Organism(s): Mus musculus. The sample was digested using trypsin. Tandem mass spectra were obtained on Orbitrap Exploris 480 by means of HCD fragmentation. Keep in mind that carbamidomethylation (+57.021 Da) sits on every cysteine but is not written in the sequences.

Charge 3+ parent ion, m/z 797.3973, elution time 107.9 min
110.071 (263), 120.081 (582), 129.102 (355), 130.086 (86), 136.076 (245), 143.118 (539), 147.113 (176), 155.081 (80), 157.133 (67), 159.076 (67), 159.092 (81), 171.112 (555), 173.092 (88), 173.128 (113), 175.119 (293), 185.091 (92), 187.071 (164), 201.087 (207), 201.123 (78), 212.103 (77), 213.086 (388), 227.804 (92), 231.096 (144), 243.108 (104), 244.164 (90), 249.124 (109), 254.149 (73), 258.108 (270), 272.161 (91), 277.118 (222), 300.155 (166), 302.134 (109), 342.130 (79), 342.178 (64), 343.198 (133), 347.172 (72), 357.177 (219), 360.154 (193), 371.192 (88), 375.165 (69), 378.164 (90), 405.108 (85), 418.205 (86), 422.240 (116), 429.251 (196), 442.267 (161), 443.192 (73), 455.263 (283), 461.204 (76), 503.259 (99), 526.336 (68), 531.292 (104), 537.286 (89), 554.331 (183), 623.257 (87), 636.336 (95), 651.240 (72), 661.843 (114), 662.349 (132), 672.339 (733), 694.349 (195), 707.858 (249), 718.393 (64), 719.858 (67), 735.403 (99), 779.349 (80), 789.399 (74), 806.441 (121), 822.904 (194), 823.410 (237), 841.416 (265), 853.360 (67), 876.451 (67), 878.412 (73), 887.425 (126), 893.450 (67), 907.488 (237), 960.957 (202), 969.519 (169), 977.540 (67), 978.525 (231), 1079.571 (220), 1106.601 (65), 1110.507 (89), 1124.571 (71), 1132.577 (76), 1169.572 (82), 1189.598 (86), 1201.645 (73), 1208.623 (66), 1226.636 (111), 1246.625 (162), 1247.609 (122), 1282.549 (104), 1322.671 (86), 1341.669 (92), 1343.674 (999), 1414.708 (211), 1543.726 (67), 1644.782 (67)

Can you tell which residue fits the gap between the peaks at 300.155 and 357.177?
The match is glycine (G): gap 57.022, residue mass 57.021.

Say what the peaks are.
  1343.674 y11
  672.339 y11^2+
  120.081 imm F
  171.112 b2
  143.118 a2
  213.086 int ET-H2O
  175.119 y1
  258.108 int AEG
  841.416 y6
  707.858 y12^2+
  136.076 imm Y
  823.410 y6-H2O
  277.118 int FE
  357.177 b4
  1414.708 y12
  201.087 int AE
  960.957 y16^2+
  694.349 y5
  822.904 y14^2+
  360.154 int FET-H2O
  969.519 y7
  300.155 b3
  187.071 int EG
  1246.625 y10
  231.096 int ET
  887.425 y15^2+
  249.124 int FE-CO
  302.134 int TEA
  531.292 y4
  503.259 int PGGYK
  272.161 a3
  378.164 int FET
  371.192 int AEGI
  173.092 int AE-CO
  418.205 y3
  1189.598 y9
  155.081 int PG
  212.103 int PGG
  1132.577 y8
  878.412 y15-H2O^2+
  375.165 int PGGY
  159.076 int EG-CO

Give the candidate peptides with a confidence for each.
{"VAEGIFETEAPGGYKFYLQDR": 0.90}

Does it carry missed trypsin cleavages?
1 (after K15).

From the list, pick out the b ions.
b2, b3 and b4.

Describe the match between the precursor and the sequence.
Error in ppm: +4.6 (calculated m/z 797.3936).